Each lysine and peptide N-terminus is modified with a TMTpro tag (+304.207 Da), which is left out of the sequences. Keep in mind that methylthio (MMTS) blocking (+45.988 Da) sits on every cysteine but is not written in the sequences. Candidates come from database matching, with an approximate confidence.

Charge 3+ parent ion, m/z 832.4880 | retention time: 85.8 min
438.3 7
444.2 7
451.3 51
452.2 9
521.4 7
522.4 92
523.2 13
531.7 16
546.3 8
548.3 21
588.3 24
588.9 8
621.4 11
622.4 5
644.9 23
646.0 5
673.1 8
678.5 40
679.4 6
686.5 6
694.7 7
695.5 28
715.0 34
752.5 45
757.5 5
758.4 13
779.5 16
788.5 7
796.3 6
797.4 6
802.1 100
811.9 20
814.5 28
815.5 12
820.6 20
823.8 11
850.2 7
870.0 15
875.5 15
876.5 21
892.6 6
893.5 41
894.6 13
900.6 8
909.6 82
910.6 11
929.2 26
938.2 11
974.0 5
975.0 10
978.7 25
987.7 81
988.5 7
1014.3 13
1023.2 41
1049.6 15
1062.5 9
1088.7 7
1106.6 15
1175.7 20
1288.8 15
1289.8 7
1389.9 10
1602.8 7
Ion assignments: y1 = 451.3, y1 iso1 = 452.2, y2 = 522.4, y2 iso1 = 523.2, b3 = 546.3, y3 = 621.4, y3 iso1 = 622.4, b10++ = 644.9, y4 = 678.5, y4 iso1 = 679.4, b11-H2O++ = 686.5, b11++ = 695.5, b12-H2O++ = 715.0, b13++ = 752.5, y5 = 779.5, b6-NH3 = 788.5, b14++ = 802.1, b15-H2O++ = 850.2, y6-H2O = 875.5, b7 = 876.5, y6 = 893.5, y6 iso1 = 894.6, b16-H2O++ = 900.6, b16++ = 909.6, b17-H2O++ = 929.2, b17++ = 938.2, b18-H2O++ = 978.7, b18++ = 987.7, b19-H2O++ = 1014.3, b19++ = 1023.2, y8 = 1049.6, b8 = 1062.5, y9-H2O = 1088.7, y9 = 1106.6, b9 = 1175.7, b10 = 1288.8, b10 iso1 = 1289.8, b11 = 1389.9, b14 = 1602.8
Proposed peptide: AAVTTGAWILTGGVNTGVAK
Confidence: almost certain, 99%
Chemical formula: C100[13C]14H189N25[15N]4O32
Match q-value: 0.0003
Protein: Transient receptor potential cation channel subfamily M member 7 (TRPM7, Q96QT4)
Location: 163-182
Organism: Homo sapiens
Order taken from the database: A1-V3, T4-A7

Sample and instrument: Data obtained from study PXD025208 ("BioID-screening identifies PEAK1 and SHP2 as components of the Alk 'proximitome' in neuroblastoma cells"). The sample is from Homo sapiens. Sample conditions: strain: neuroblastoma cell line expressing inducible ALK-BirA*; material: cells; extract: streptavidin pull-down of biotinylated proteins. The protease used was trypsin. Which instrument and fragmentation? Orbitrap Fusion Lumos and CID. Fragment masses are of low resolution, good to about 0.5 m/z.